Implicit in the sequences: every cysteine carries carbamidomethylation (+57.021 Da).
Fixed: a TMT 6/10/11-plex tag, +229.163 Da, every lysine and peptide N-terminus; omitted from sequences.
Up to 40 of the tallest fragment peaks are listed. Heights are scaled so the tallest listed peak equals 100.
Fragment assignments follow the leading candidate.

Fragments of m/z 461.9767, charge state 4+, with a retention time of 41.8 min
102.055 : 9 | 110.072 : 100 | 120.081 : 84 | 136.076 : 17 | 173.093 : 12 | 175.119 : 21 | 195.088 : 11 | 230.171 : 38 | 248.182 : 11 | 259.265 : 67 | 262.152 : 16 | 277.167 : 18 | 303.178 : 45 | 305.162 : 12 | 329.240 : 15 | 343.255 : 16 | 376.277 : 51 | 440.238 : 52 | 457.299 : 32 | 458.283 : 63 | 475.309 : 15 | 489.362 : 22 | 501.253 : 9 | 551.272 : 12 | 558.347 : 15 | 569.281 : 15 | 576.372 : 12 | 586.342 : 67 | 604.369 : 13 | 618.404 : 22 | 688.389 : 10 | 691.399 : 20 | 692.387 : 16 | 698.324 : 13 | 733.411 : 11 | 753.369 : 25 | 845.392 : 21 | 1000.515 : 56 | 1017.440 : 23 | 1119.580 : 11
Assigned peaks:
102.055,immonium E
110.072,immonium H
120.081,immonium F
175.119,y1
195.088,int(HG)
230.171,cleaved tag
303.178,y3
343.255,b1
440.238,y4
457.299,b2
551.272,y5-H2O
569.281,y5
576.372,a3
604.369,b3
691.399,b4
698.324,y6
845.392,y7
1000.515,b7
1017.440,y9
Matches:
* LNFSHGDFEEHGAR (99%)
PTMs: only the fixed ones | Calculated mass: 1843.8804 Da | Precursor error: -1.5 ppm | Intensity explained: 54% | Backbone bonds with an ion: 11 of 13 | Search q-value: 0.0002 | Protein match: Pyruvate kinase (pyk, P80885) | Position in protein: 33-46 | Order taken from the database: G6-D7, G12-A13

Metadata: Derived from Bacillus subtilis PY79. Protein cleavage by trypsin. Measurements were performed with Orbitrap Fusion as the instrument.